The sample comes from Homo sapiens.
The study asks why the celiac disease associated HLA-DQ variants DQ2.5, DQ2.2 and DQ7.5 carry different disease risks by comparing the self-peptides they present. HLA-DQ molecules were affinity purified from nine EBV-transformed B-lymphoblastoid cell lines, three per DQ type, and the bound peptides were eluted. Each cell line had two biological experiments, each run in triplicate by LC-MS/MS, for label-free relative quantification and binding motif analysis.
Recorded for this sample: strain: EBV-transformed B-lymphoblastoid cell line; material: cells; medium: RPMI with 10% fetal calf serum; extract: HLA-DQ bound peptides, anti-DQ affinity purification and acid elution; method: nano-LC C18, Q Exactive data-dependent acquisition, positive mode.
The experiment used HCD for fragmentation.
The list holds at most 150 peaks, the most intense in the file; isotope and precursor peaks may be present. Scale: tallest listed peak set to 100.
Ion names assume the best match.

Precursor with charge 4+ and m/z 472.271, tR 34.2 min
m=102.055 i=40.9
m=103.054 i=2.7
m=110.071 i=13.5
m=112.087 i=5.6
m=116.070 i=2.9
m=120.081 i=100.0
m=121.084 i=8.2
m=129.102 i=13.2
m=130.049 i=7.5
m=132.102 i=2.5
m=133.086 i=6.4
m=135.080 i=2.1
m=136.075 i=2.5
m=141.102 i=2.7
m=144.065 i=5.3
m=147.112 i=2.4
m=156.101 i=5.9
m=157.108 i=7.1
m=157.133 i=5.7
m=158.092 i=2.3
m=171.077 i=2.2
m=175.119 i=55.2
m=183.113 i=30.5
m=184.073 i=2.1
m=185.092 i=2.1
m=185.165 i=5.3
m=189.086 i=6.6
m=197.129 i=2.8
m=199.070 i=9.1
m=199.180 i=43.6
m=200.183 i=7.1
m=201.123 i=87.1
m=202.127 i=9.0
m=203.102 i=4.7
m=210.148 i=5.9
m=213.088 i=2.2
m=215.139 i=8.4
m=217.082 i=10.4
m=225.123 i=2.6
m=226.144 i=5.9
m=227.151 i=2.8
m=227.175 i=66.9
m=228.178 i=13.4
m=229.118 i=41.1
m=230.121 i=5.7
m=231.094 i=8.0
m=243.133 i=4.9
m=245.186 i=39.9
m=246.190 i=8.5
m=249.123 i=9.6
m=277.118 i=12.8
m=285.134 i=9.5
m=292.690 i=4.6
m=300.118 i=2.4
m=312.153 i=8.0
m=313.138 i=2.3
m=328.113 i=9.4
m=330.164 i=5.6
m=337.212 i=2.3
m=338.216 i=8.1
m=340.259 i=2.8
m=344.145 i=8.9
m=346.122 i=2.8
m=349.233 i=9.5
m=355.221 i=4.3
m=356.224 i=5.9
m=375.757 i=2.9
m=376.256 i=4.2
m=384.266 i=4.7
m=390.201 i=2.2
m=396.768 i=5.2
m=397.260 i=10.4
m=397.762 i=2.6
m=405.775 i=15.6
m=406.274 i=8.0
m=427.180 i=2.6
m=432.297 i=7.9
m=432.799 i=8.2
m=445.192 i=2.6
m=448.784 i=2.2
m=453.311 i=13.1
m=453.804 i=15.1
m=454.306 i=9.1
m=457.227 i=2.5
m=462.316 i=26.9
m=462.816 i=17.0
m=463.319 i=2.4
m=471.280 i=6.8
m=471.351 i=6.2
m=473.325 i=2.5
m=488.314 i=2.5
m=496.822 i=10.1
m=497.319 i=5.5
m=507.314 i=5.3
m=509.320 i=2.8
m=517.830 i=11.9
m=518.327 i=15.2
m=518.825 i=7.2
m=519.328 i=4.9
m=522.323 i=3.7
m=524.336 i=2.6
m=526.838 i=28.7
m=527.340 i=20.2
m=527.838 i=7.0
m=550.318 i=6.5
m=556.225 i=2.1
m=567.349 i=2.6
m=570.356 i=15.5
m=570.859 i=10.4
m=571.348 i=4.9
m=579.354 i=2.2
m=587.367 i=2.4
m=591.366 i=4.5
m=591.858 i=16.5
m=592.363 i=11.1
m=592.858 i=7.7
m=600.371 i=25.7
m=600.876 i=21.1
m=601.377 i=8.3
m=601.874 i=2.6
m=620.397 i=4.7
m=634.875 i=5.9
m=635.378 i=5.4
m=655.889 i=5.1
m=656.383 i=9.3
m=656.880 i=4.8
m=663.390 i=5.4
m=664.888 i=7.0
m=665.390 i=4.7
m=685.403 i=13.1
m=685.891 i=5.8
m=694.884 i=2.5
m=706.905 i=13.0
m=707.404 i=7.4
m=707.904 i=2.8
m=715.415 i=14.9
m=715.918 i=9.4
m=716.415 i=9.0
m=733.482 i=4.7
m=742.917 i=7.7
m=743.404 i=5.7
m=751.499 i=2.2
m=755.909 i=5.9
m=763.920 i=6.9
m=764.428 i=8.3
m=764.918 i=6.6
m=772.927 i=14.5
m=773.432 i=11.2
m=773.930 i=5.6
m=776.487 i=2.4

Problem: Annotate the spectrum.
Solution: 175.119 (y1+ +R), 292.690 (y4++ +PRR), 349.233 (y5++ +L), 405.775 (y6++ +L), 462.316 (y7++ +I), 526.838 (y8++ +E), 600.371 (y9++ +F), 664.888 (y10++ +E), 715.415 (y11++ +T), 772.927 (y12++ +D), 229.118 (b2+ +LD), 457.227 (b4+ +LD), 157.108 (y1-H2O+), 158.092 (y1-NH3+), 567.349 (y4-NH3+), 397.260 (y6-NH3++), 453.804 (y7-NH3++), 517.830 (y8-H2O++), 518.327 (y8-NH3++), 591.366 (y9-H2O++), 591.858 (y9-NH3++), 655.889 (y10-H2O++), 656.383 (y10-NH3++), 706.905 (y11-NH3++), 763.920 (y12-H2O++), 201.123 (a2+), 189.086 (internal-DT-CO), 199.070 (internal-DT-H2O), 199.180 (internal-IL-CO), 215.139 (internal-EI-CO), 217.082 (internal-DT), 225.123 (internal-EI-H2O), 227.175 (internal-IL), 243.133 (internal-EI), 249.123 (internal-EF-CO), 277.118 (internal-EF), 312.153 (internal-LDT-H2O), 328.113 (internal-DTE-H2O), 330.164 (internal-LDT), 340.259 (internal-ILL), 344.145 (internal-DLD), 346.122 (internal-DTE), 390.201 (internal-FEI), 445.192 (internal-DLDT), 102.055 (immonium E), 112.087 (immonium R-NH3), 120.081 (immonium F), 121.084 (immonium F iso1), 200.183 (internal-IL-CO iso1), 202.127 (a2+ iso1), 228.178 (internal-IL iso1), 230.121 (b2+ iso1), 397.762 (y6-NH3++ iso1), 406.274 (y6++ iso1), 454.306 (y7-NH3++ iso1), 462.816 (y7++ iso1), 463.319 (y7++ iso2), 518.825 (y8-NH3++ iso1), 519.328 (y8-NH3++ iso2), 527.340 (y8++ iso1), 527.838 (y8++ iso2), 592.363 (y9-NH3++ iso1), 600.876 (y9++ iso1), 601.377 (y9++ iso2), 601.874 (y9++ iso3), 656.880 (y10-NH3++ iso1), 665.390 (y10++ iso1), 707.404 (y11-NH3++ iso1), 707.904 (y11-NH3++ iso2), 715.918 (y11++ iso1), 716.415 (y11++ iso2), 764.428 (y12-H2O++ iso1), 773.432 (y12++ iso1), 773.930 (y12++ iso2)

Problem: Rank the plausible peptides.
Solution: LDLDTEFEILLPRRR
Confidence in the match: confident

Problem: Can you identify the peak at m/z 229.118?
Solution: The peak at m/z 229.118 comes from b2+, that is, the first 2 residues (LD), charge 1+.

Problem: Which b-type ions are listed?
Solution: b2 and b4.

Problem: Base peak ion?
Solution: m/z 120.081 is assigned as immonium F, that is, the immonium ion of phenylalanine.

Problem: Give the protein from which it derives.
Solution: E3 ubiquitin-protein ligase RNF213 (RNF213, Q63HN8), residues 4860 to 4874.